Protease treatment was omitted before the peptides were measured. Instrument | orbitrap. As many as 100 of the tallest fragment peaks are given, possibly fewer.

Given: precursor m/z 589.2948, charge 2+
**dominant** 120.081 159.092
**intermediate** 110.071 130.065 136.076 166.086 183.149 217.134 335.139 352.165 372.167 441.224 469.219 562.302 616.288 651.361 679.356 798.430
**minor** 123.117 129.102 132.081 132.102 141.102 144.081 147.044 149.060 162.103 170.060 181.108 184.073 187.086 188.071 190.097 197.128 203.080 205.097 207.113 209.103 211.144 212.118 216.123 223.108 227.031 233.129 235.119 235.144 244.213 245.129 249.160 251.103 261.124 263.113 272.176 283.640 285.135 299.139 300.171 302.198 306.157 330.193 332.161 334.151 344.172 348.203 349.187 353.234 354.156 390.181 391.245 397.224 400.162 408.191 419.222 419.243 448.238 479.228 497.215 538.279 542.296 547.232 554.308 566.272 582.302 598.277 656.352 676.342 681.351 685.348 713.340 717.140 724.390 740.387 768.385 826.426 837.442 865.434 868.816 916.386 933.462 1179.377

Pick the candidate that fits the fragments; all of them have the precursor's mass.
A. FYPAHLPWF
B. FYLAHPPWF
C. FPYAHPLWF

C fits best.

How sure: 0.99
Interpreted peaks: [(120.081, "imm F"), (159.092, "imm W"), (469.219, "internal-PYAH"), (136.076, "imm Y"), (110.071, "imm H"), (679.356, "internal-PYAHPL"), (616.288, "b(5)"), (798.430, "a(7)"), (372.167, "internal-YAH"), (166.086, "y(1)"), (352.165, "y(2)"), (217.134, "a(2)"), (183.149, "internal-PL-CO"), (562.302, "y(4)"), (566.272, "internal-PYAHP"), (211.144, "internal-PL"), (233.129, "internal-PY-CO"), (332.161, "internal-PYA"), (235.119, "internal-HP"), (397.224, "internal-PLW"), (261.124, "internal-PY"), (713.340, "b(6)"), (826.426, "b(7)"), (181.108, "internal-AH-CO"), (209.103, "internal-AH"), (245.129, "b(2)"), (933.462, "y(7)"), (479.228, "b(4)"), (348.203, "internal-HPL"), (300.171, "internal-LW"), (272.176, "internal-LW-CO"), (408.191, "b(3)"), (598.277, "b(5)-H2O"), (419.243, "internal-AHPL"), (685.348, "a(6)"), (390.181, "b(3)-H2O"), (306.157, "internal-AHP")]